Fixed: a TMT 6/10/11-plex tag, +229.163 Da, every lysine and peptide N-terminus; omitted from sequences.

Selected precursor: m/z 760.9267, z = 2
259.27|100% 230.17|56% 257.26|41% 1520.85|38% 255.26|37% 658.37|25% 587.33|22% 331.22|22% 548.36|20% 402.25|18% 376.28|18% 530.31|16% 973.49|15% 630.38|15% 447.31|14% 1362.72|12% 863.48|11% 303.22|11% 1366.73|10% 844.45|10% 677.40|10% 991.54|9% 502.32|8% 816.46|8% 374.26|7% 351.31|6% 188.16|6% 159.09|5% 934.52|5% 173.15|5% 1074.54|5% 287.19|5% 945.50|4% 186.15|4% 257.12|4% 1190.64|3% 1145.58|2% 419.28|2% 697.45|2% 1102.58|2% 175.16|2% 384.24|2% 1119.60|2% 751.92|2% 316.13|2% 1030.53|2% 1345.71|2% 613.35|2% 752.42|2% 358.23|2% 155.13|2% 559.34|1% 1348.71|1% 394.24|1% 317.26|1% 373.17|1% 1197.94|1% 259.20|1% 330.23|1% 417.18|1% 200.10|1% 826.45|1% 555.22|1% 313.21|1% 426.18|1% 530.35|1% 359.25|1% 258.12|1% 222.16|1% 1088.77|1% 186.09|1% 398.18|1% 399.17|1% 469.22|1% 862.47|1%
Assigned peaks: 376.28 -> y1 | 447.31 -> y2 | 548.36 -> y3 | 677.40 -> y4 | 863.48 -> y5 | 934.52 -> y6 | 991.54 -> y7 | 1119.60 -> y8 | 1190.64 -> y9 | 331.22 -> b1 | 402.25 -> b2 | 530.31 -> b3 | 587.33 -> b4 | 658.37 -> b5 | 844.45 -> b6 | 973.49 -> b7 | 1074.54 -> b8 | 1145.58 -> b9 | 359.25 -> y1-NH3 | 530.35 -> y3-H2O | 1102.58 -> y8-NH3 | 384.24 -> b2-H2O | 826.45 -> b6-H2O | 303.22 -> a1 | 374.26 -> a2 | 502.32 -> a3 | 559.34 -> a4 | 630.38 -> a5 | 816.46 -> a6 | 945.50 -> a7 | 751.92 -> prec-H2O++ | 752.42 -> prec-NH3++ | 1520.85 -> prec | 186.09 -> QG internal | 200.10 -> AQ internal | 257.12 -> AQG internal | 258.12 -> AW internal | 316.13 -> WE internal | 417.18 -> WET internal | 159.09 -> imm. W | 230.17 -> whole tag
Putative peptide: TAQGAWETAK
Confidence in the match: near certain
Elemental formula: C62[13C]8H111N15[15N]2O20 | Matched intensity: 61% | Stretches of unproven order: none

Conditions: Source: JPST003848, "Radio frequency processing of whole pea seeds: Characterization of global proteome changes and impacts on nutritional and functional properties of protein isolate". organism=Lathyrus oleraceus subsp. oleraceus. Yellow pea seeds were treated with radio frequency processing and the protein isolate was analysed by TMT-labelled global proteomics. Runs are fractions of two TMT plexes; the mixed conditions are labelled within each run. The sample: material: seed protein isolate. The protease here was trypsin. Data acquired on Q Exactive.